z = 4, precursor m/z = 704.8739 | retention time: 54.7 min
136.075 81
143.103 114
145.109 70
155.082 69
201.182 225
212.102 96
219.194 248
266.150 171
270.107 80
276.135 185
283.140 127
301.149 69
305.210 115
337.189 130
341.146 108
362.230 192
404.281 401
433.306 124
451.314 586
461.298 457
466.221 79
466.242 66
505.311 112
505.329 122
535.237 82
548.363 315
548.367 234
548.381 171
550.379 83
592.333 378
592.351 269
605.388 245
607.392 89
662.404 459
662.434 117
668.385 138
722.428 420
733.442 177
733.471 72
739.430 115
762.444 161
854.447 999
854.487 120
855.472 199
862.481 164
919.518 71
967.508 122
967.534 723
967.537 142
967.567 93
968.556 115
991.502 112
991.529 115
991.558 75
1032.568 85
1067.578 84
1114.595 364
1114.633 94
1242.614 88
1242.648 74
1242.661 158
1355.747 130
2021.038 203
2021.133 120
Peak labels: 451.314 = y1 +K(+304.21) | 548.367 = y2 +P | 605.388 = y3 +G | 662.404 = y4 +G | 733.442 = y5 +A | 862.481 = y6 +E | 991.529 = y7 +E | 404.281 = b1 +(+304.21)-V | 505.329 = b2 +T | 668.385 = b3 +Y | 739.430 = b4 +A | 854.447 = b5 +D | 967.537 = b6 +L | 1114.595 = b7 +F | 1242.661 = b8 +Q | 1355.747 = b9 +L | 433.306 = y1-H2O | 212.102 = GGP internal | 283.140 = AGGP internal | 301.149 = AGAT internal | 136.075 = Y immonium | 305.210 = tag ion
Possible identities:
- (+304.21)-VTYADLFQLAGATAVEEAGGPK(+304.21) (prob. 99%)
Modifications: an iTRAQ 8-plex tag on the N-terminus and an iTRAQ 8-plex tag on K22; Chemical formula: C113[13C]14H202N30[15N]2O39; Calculated monoisotopic mass: 2815.5217 Da; Mass error: -19.6 ppm; Intensity explained: 43%; Backbone bonds with an ion: 16 of 21; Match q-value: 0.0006; Order not fixed by the main ion series: A10-V15

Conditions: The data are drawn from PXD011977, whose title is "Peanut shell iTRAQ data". Species: Arachis hypogaea. The sample: run type: fraction series; material: shell; extract: high-pH reversed-phase peptide fraction; itraq channels: mixed treatment conditions. The digesting enzyme was trypsin. Acquired on TripleTOF 5600.